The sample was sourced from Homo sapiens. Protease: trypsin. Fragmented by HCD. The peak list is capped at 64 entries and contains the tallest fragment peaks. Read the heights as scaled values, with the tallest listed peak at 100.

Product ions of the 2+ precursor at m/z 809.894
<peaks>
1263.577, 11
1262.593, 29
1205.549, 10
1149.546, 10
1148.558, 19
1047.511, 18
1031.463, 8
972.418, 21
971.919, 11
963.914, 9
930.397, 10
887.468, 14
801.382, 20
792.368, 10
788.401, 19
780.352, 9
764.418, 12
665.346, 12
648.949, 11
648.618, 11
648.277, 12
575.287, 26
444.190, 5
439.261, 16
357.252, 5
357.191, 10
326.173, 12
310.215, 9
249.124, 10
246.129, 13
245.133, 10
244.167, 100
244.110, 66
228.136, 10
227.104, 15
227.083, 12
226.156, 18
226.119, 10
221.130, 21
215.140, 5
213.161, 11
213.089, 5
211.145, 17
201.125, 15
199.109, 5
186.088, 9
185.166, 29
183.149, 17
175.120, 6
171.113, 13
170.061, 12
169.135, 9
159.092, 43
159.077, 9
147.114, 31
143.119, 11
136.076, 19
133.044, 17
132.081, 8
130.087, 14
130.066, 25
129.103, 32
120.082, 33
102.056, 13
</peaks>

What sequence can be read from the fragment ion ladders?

Charge 2+ and m/z 809.894 put the neutral mass of the precursor at 1617.773 Da.

In the y series, reading runs from the C-terminus and begins at water plus a proton (19.018):
y1 147.114: +128.096 = K
y2 244.167: +97.053 = P
y3 357.252: +113.085 = L/I
y ion 788.401: +431.149 = a gap, not read here
y ion 887.468: +99.067 = V
y ion 1047.511: +160.043 = C(+57.02)
y ion 1148.558: +101.047 = T
y ion 1262.593: +114.035 = tentatively N, or G + G
MH+ minus the last y ion: 356.19 = a gap, not read here

The b-ion series, read from the N-terminus, with a start of 1.007 (one proton):
b2 244.110: +243.103 = a gap consistent with D + K, or D + Q, or E + N, or G + W
b3 357.191: +113.081 = L/I

So far the sequence reads [243.103]L[114.035]TC[+57.0215]V[431.149]LPK, with masses in place of the unread parts. Read L as L or I.

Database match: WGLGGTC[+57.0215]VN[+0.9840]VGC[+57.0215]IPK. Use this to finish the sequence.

243.103 Da is WG, whose residues add up to 243.101.
114.035 Da is GG, whose residues add up to 114.043.
431.149 Da is N[+0.9840]VGC[+57.0215], whose residues add up to 431.147.
The whole peptide comes to 1617.764 Da, against 1617.773 measured.

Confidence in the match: almost certain
Identified fragments:
mz,ion
129.10,y1-H2O+
130.09,y1-NH3+
133.04,imm C(cam)
147.11,y1+
159.09,imm W
226.16,y2-H2O+
228.14,internal GLG
244.11,b2+
244.17,y2+
357.19,b3+
357.25,y3+
788.40,y7+
801.38,prec-NH3++
887.47,y8+
1047.51,y9+
1148.56,y10+
1262.59,y12+